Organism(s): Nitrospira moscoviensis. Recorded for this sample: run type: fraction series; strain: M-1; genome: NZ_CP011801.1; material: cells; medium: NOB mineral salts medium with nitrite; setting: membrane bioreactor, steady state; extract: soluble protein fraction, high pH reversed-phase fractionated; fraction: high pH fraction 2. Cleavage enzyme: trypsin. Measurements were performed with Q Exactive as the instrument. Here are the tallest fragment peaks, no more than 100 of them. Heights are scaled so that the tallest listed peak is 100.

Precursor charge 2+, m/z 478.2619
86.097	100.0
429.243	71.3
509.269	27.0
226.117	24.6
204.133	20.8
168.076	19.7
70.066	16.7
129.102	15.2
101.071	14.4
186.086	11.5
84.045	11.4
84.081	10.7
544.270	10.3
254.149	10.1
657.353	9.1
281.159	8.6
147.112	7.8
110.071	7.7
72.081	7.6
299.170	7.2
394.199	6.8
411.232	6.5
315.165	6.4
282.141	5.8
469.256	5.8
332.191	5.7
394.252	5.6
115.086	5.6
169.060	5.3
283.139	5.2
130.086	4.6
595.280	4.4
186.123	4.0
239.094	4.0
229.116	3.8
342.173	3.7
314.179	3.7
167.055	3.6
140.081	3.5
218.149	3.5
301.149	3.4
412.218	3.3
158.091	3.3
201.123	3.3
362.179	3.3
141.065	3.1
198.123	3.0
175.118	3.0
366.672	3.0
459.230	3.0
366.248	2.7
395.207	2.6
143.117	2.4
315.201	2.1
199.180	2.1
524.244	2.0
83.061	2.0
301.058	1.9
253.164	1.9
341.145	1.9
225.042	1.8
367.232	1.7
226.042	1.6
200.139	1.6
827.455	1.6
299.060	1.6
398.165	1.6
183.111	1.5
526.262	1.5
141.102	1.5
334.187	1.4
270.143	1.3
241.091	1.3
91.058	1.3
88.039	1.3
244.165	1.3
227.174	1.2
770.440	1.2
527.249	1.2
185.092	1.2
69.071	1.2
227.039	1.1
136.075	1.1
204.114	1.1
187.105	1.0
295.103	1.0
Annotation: 147.11 -> y(1), 204.13 -> y(2), 332.19 -> y(3), 429.24 -> y(4), 544.27 -> y(5), 657.35 -> y(6), 770.44 -> y(7), 827.46 -> y(8), 186.09 -> b(2), 299.17 -> b(3), 129.10 -> y(1)-H2O, 130.09 -> y(1)-NH3, 186.12 -> y(2)-H2O, 187.11 -> y(2)-NH3, 314.18 -> y(3)-H2O, 315.17 -> y(3)-NH3, 411.23 -> y(4)-H2O, 412.22 -> y(4)-NH3, 526.26 -> y(5)-H2O, 527.25 -> y(5)-NH3, 168.08 -> b(2)-H2O, 169.06 -> b(2)-NH3, 281.16 -> b(3)-H2O, 282.14 -> b(3)-NH3, 509.27 -> b(5)-H2O, 101.07 -> a(1), 158.09 -> a(2), 469.26 -> parent-H2O++, 198.12 -> PQ-CO internal, 199.18 -> IL-CO internal, 201.12 -> LD-CO internal, 226.12 -> PQ internal, 227.17 -> IL internal, 229.12 -> LD internal, 283.14 -> PQG internal, 341.15 -> DPQ internal, 398.17 -> DPQG internal, 70.07 -> imm(P), 84.05 -> imm(Q-NH3), 84.08 -> imm(K-NH3), 86.10 -> imm(L/I), 88.04 -> imm(D)
Top hit: QGILDPQGK
Confidence in the match: high, 99%
Mods: none
Elemental formula: C41H70N12O14
Theoretical neutral mass: 954.5134 Da
Matched intensity: 79%
Bonds covered: 8 of 8
Source protein: Phosphoribosylformylglycinamidine synthase subunit PurS (purS, A0A0K2GAV8)
Residues: 11-19
Protein's organism: Nitrospira moscoviensis
Neutral mass: 954.509 Da